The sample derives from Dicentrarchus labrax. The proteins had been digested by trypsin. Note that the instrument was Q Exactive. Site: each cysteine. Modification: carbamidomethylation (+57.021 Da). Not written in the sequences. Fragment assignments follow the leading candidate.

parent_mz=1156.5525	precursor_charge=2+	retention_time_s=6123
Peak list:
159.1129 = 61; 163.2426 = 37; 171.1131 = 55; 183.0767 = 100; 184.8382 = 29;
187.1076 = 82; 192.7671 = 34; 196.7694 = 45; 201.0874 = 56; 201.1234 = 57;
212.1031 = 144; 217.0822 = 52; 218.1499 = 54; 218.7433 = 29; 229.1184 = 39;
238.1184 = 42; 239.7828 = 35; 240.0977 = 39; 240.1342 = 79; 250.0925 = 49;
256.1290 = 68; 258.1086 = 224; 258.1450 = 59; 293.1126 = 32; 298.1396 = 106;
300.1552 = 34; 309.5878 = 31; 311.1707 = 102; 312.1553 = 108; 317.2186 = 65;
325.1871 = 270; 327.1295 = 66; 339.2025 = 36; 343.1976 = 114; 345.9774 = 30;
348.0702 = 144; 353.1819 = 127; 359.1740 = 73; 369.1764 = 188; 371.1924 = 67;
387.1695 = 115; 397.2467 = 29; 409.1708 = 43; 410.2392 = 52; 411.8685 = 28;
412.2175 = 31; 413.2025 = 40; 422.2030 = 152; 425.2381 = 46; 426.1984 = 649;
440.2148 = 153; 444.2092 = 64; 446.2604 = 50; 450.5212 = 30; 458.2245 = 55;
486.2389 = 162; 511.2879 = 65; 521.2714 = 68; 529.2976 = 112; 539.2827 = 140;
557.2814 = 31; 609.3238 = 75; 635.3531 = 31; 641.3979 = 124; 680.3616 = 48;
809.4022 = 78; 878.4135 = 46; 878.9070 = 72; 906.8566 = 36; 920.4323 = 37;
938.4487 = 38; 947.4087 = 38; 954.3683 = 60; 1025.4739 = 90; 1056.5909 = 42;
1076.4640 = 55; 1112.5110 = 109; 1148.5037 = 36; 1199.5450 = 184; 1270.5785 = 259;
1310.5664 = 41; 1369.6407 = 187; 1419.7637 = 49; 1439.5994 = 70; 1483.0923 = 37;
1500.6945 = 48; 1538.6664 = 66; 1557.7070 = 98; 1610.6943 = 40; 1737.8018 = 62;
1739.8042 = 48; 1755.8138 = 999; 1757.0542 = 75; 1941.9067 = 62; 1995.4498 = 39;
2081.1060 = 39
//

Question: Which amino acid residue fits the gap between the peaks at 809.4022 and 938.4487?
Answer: Between the peaks lies a gap of 129.0465, matching glutamate (E), for which the residue mass is 129.0426.

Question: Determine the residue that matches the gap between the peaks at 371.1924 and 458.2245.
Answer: Peak-to-peak difference 87.0321; matches serine (S), residue mass 87.0320.

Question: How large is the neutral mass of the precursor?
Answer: Take the m/z, subtract 1.00728, multiply what remains by 2, and you get 2311.090 Da.

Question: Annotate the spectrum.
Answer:
  218.1499 y2
  317.2186 y3
  446.2604 y4
  609.3238 y5
  680.3616 y6
  809.4022 y7
  938.4487 y8
  1025.4739 y9
  1112.5110 y10
  1199.5450 y11
  1270.5785 y12
  1369.6407 y13
  1500.6945 y14
  1557.7070 y15
  1755.8138 y17
  878.4135 y17(2+)
  1941.9067 y19
  201.0874 b2
  258.1086 b3
  371.1924 b4
  458.2245 b5
  201.1234 y2-NH3
  920.4323 y8-H2O
  1737.8018 y17-H2O
  183.0767 b2-H2O
  240.0977 b3-H2O
  353.1819 b4-H2O
  440.2148 b5-H2O
  539.2827 b6-H2O
  343.1976 a4
  159.1129 int. SV-CO
  171.1131 int. GI
  187.1076 int. SV
  217.0822 int. SE
  229.1184 int. EV
  238.1184 int. PTG-H2O
  240.1342 int. GIS-H2O
  256.1290 int. PTG
  258.1450 int. GIS
  293.1126 int. YE
  300.1552 int. EVA
  359.1740 int. GMVA
  387.1695 int. PTGM
  397.2467 int. ISVP
  486.2389 int. PTGMV

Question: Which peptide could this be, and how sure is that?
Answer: EAGISVPTGMVASSSEEAYEVAK (confident, 99%)

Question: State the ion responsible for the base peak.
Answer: Identity of m/z 1755.8138: y17 - the last 17 residues (PTGMVASSSEEAYEVAK), charge 1+.

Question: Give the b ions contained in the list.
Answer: b2, b3, b4 and b5.